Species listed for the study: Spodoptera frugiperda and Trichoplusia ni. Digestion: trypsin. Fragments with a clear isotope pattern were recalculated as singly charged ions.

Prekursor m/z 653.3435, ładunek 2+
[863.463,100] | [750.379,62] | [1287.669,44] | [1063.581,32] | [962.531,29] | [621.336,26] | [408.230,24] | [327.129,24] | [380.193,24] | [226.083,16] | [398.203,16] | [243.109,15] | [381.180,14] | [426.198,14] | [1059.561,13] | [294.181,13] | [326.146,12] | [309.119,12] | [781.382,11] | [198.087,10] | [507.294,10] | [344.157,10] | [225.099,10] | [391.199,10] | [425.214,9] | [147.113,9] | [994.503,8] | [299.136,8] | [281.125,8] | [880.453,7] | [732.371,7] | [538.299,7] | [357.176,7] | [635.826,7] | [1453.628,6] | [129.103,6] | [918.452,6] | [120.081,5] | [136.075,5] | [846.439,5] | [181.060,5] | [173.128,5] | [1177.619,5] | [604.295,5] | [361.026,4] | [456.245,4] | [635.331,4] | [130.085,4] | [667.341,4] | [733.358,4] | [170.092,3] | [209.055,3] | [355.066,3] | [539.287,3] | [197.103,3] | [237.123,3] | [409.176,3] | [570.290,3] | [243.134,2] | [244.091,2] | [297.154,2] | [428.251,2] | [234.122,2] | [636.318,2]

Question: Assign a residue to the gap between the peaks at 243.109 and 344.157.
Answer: Here the gap is 101.048, a match for threonine (T) with its residue mass of 101.048.

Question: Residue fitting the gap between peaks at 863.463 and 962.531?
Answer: Spacing 99.068 -> valine (V), residue mass 99.068.

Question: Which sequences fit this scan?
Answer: QNTVIENVNFK
Reliability: 0.99

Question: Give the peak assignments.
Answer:
147.113 → y1
294.181 → y2
507.294 → y4
621.336 → y5
750.379 → y6
863.463 → y7
962.531 → y8
1063.581 → y9
1177.619 → y10
243.109 → b2
344.157 → b3
129.103 → y1-H2O
130.085 → y1-NH3
391.199 → y3-NH3
732.371 → y6-H2O
733.358 → y6-NH3
846.439 → y7-NH3
225.099 → b2-H2O
226.083 → b2-NH3
326.146 → b3-H2O
327.129 → b3-NH3
425.214 → b4-H2O
426.198 → b4-NH3
538.299 → b5-H2O
539.287 → b5-NH3
667.341 → b6-H2O
781.382 → b7-H2O
880.453 → b8-H2O
994.503 → b9-H2O
243.134 → internal-IE
244.091 → internal-EN
357.176 → internal-IEN
428.251 → internal-NTVI
456.245 → internal-VIEN
120.081 → F immonium

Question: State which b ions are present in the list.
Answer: b2 and b3.

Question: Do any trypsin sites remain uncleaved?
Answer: Missed sites: 0.

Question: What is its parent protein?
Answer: Drebrin-like protein B (LOC118272438, A0A9R0EF77, Spodoptera frugiperda), residues 451 to 461 (not unique: other genes encoding it, 2).